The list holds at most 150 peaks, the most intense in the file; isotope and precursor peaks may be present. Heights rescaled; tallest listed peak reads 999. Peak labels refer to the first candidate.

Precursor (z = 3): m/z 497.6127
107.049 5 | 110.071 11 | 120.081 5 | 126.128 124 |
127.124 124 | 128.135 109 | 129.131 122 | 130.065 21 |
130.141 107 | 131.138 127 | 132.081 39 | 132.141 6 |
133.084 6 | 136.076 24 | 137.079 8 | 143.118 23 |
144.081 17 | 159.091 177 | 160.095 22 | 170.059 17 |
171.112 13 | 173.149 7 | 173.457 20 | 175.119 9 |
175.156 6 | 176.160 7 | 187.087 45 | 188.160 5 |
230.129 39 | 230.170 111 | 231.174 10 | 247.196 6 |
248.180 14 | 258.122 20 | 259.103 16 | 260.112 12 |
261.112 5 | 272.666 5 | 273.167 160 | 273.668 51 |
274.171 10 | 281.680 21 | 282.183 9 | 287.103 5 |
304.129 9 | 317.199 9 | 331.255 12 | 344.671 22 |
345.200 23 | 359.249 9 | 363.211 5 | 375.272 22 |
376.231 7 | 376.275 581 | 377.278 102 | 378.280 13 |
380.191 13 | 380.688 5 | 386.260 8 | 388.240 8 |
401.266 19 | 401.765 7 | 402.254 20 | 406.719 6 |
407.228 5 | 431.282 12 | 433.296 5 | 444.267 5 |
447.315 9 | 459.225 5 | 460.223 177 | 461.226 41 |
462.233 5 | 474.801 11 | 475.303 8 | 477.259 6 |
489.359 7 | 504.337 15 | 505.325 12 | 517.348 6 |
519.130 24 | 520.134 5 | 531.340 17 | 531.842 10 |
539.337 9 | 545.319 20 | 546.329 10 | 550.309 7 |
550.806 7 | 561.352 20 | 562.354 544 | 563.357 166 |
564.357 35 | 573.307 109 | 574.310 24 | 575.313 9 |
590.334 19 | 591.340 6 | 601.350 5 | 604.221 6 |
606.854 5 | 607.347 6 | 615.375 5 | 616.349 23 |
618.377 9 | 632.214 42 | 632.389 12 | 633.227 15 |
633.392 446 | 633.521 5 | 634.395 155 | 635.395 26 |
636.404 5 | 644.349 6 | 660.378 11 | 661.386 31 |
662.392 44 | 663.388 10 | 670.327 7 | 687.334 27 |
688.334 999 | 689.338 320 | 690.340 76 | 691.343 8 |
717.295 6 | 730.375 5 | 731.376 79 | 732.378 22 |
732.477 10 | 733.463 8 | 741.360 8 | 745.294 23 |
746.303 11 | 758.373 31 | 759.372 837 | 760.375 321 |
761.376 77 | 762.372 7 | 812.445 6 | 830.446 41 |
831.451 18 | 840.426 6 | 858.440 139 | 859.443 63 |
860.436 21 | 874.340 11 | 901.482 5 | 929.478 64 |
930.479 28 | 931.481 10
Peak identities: 376.28 y1 +K[TMT6plex], 562.35 y2 +W, 281.68 y2++, 633.39 y3 +A, 317.20 y3++, 402.25 y5++ +AV, 345.20 b1 +[TMT6plex]-D, 460.22 b2 +D, 573.31 b3 +I, 688.33 b4 +D, 759.37 b5 +A, 858.44 b6 +V, 929.48 b7 +A, 359.25 y1-NH3, 273.17 y2-NH3++, 670.33 b4-H2O, 741.36 b5-H2O, 840.43 b6-H2O, 731.38 a5, 830.45 a6, 901.48 a7, 143.12 int(AV-CO), 171.11 int(AV), 230.13 int(AW-CO), 258.12 int(AW), 159.09 imm W, 230.17 cleaved tag, 126.13 tag reporter, 127.12 tag reporter, 128.14 tag reporter, 129.13 tag reporter, 130.14 tag reporter, 131.14 tag reporter, 132.14 tag reporter isotope, 160.10 imm W isotope, 231.17 cleaved tag isotope, 273.67 y2-NH3++ isotope, 274.17 y2-NH3++ 2nd isotope, 282.18 y2++ isotope, 377.28 y1 isotope, 378.28 y1 2nd isotope, 461.23 b2 isotope, 462.23 b2 2nd isotope, 563.36 y2 isotope, 564.36 y2 2nd isotope, 574.31 b3 isotope, 575.31 b3 2nd isotope, 634.40 y3 isotope, 635.40 y3 2nd isotope, 636.40 y3 3rd isotope, 689.34 b4 isotope, 690.34 b4 2nd isotope, 691.34 b4 3rd isotope, 732.38 a5 isotope, 760.38 b5 isotope, 761.38 b5 2nd isotope, 762.37 b5 3rd isotope, 831.45 a6 isotope, 859.44 b6 isotope, 930.48 b7 isotope, 931.48 b7 2nd isotope
Ranked matches:
1) [TMT6plex]-DDIDAVAWK[TMT6plex] (confident)
Modifications: a TMT 6/10/11-plex tag on the N-terminus and a TMT 6/10/11-plex tag on K9 | Mass error: -1.3 ppm | Cleavages seen: 8 of 8 | Source protein: Phragmoplastin DRP1C (DRP1C, Q8LF21) | Residues: 606-614 | Residues the ladder does not order: none

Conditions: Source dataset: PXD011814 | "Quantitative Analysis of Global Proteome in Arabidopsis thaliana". Origin (species): Arabidopsis thaliana. Sample conditions: material: seedling. The proteins were cleaved with trypsin. Recorded with HCD fragmentation (instrument: Q Exactive).